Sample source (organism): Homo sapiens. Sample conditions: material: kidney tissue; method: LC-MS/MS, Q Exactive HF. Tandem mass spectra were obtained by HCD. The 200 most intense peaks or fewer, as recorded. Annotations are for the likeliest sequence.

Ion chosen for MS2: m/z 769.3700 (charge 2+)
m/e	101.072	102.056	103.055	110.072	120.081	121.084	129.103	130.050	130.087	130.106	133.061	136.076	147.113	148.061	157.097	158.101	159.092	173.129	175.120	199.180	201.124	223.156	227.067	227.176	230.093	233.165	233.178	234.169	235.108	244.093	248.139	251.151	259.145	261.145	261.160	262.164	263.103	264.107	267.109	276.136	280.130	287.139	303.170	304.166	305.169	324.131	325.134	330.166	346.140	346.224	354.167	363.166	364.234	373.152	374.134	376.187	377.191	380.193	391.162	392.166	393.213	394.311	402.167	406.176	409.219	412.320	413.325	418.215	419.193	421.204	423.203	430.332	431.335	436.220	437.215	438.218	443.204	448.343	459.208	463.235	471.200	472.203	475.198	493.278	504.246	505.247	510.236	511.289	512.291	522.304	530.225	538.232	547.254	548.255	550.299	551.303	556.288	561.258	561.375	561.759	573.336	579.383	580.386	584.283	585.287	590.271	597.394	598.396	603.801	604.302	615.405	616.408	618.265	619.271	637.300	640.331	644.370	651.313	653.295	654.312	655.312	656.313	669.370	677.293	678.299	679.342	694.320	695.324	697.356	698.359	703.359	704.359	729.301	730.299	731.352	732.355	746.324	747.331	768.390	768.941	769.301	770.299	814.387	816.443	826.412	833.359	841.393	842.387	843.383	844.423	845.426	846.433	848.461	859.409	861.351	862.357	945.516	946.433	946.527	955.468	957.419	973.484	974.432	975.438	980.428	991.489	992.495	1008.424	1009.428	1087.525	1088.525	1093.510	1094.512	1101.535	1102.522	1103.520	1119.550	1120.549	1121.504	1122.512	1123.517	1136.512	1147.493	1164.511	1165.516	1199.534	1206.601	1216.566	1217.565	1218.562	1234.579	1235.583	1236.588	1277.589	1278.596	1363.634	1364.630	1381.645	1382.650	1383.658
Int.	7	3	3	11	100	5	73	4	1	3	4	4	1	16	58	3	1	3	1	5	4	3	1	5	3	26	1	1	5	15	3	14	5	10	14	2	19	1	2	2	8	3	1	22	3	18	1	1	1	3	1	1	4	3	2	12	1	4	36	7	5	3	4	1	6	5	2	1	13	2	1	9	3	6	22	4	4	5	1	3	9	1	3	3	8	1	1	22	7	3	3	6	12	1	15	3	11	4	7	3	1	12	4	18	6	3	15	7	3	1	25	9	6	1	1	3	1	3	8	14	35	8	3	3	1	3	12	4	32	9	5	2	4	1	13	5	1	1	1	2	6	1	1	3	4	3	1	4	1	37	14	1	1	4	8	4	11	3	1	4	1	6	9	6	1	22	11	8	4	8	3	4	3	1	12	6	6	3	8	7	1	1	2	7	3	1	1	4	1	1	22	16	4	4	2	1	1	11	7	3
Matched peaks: 101.072 imm Q, 102.056 imm E, 110.072 imm H, 120.081 imm F, 121.084 imm F isotope, 129.103 a1, 130.050 y1-H2O, 130.106 a1 isotope, 148.061 y1, 157.097 b1, 158.101 b1 isotope, 199.180 int(LL-CO), 223.156 int(HL-CO), 227.176 int(LL), 235.108 int(FD-CO), 244.093 int(DQ), 248.139 int(QF-CO), 251.151 int(HL), 261.145 y2, 263.103 int(FD), 264.107 int(FD) isotope, 267.109 int(EH), 276.136 int(QF), 304.166 b2, 305.169 b2 isotope, 324.131 int(GEH), 325.134 int(GEH) isotope, 364.234 int(HLL), 380.193 int(EHL), 391.162 int(FDQ), 392.166 int(FDQ) isotope, 419.193 b3, 423.203 int(QFF), 437.215 int(GEHL), 438.218 int(GEHL) isotope, 471.200 int(FGEH), 472.203 int(FGEH) isotope, 493.278 y4-H2O, 511.289 y4, 512.291 y4 isotope, 530.225 b4-NH3, 538.232 int(FDQF), 547.254 b4, 548.255 b4 isotope, 640.331 y5, 677.293 b5-NH3, 678.299 b5-NH3 isotope, 679.342 y6-H2O, 694.320 b5, 695.324 b5 isotope, 697.356 y6, 698.359 y6 isotope, 826.412 y7-H2O, 841.393 b6, 844.423 y7, 845.426 y7 isotope, 846.433 y7 2nd isotope, 973.484 y8-H2O, 991.489 y8, 992.495 y8 isotope, 1101.535 y9-H2O, 1102.522 y9-NH3, 1103.520 y9-NH3 isotope, 1119.550 y9, 1120.549 y9 isotope, 1136.512 a9, 1147.493 b9-NH3, 1164.511 b9, 1165.516 b9 isotope, 1216.566 y10-H2O, 1217.565 y10-H2O isotope, 1218.562 y10-H2O 2nd isotope, 1234.579 y10, 1235.583 y10 isotope, 1236.588 y10 2nd isotope, 1277.589 b10, 1278.596 b10 isotope, 1363.634 y11-H2O, 1364.630 y11-H2O isotope, 1381.645 y11, 1382.650 y11 isotope, 1383.658 y11 2nd isotope
Possible sequences: {"(carb)-LFDQFFGEHLLE": "99%"}
PTMs: carbamylation on the N-terminus | Cleavages seen: 11 of 11 | Protein: Alpha-crystallin B chain (CRYAB, P02511) | Taxon: Homo sapiens | Precursor neutral mass: 1536.725 Da